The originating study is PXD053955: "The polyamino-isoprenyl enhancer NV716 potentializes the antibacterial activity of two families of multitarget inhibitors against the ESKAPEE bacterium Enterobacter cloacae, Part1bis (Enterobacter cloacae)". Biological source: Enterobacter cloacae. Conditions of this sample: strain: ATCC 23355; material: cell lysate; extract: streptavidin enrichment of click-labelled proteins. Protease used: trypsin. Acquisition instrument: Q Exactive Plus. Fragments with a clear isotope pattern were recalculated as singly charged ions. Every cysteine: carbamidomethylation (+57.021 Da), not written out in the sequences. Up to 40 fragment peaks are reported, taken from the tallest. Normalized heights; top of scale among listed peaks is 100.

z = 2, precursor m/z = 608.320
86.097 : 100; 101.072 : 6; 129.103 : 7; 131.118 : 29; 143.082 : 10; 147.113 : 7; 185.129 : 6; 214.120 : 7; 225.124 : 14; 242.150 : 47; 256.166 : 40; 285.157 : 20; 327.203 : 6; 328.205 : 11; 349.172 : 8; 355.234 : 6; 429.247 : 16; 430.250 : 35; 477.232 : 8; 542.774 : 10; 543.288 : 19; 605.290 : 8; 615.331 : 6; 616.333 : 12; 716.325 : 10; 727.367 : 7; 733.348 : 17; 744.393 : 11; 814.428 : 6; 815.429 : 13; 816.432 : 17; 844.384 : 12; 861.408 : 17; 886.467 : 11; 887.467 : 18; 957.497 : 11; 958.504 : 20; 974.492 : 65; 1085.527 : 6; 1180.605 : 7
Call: IQLQQQQSDK
Confidence: toss-up, 50%
Also possible: LQLQQQQSDK (toss-up, 50%)
Measured neutral mass: 1214.625 Da
Matched peaks for the leading candidate: immonium L/I at 86.097, immonium Q at 101.072, y(1)-H2O+ at 129.103, y(1)+ at 147.113, b(2)-NH3+ at 225.124, b(2)+ at 242.150, y(3)+ at 349.172, b(3)+ at 355.234, y(4)+ at 477.232, y(9)-H2O++ at 542.774, y(5)+ at 605.290, y(6)-NH3+ at 716.325, y(6)+ at 733.348, y(7)-NH3+ at 844.384, y(7)+ at 861.408, y(8)+ at 974.492, y(9)-NH3+ at 1085.527